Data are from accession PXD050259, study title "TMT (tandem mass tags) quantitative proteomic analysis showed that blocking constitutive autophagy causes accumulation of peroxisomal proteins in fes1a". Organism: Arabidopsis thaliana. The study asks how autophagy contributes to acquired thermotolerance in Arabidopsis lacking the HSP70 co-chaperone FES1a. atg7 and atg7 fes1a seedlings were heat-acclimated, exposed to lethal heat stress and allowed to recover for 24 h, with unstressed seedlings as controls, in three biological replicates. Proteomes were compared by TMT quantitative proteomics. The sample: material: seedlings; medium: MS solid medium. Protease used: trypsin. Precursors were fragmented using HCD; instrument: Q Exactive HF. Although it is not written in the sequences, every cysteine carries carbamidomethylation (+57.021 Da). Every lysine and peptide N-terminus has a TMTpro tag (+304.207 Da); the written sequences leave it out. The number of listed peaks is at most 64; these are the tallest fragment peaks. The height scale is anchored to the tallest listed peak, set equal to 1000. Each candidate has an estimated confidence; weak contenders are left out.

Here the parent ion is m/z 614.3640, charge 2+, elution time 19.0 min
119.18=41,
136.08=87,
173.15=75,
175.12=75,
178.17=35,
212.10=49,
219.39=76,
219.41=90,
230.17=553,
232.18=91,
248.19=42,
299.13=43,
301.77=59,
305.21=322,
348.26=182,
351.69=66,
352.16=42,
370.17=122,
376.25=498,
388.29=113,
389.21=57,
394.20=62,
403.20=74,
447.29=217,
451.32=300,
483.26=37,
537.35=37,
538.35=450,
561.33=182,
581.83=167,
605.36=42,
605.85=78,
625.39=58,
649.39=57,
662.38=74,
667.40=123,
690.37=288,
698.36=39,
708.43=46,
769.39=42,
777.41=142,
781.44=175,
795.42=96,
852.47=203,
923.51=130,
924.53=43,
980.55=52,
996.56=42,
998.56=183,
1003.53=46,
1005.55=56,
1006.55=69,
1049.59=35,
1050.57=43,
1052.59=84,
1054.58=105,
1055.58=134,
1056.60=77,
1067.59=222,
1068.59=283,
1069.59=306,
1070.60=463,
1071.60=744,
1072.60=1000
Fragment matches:
| m/z | ion |
|---|---|
| 305.21 | whole tag |
| 348.26 | a1+ |
| 376.25 | b1+ |
| 447.29 | b2+ |
| 451.32 | y1+ |
| 538.35 | y2+ |
| 561.33 | b4+ |
| 605.36 | p-H2O++ |
| 605.85 | p-NH3++ |
| 649.39 | y3-H2O+ |
| 662.38 | a5+ |
| 667.40 | y3+ |
| 690.37 | b5+ |
| 777.41 | b6+ |
| 781.44 | y5+ |
| 852.47 | y6+ |
Best candidate: AAGGESK
P(correct): 95%
Modified residues: only the fixed ones; Share of listed intensity explained: 34%; Specificity: one end was not made by the enzyme; Order not shown by the fragments: none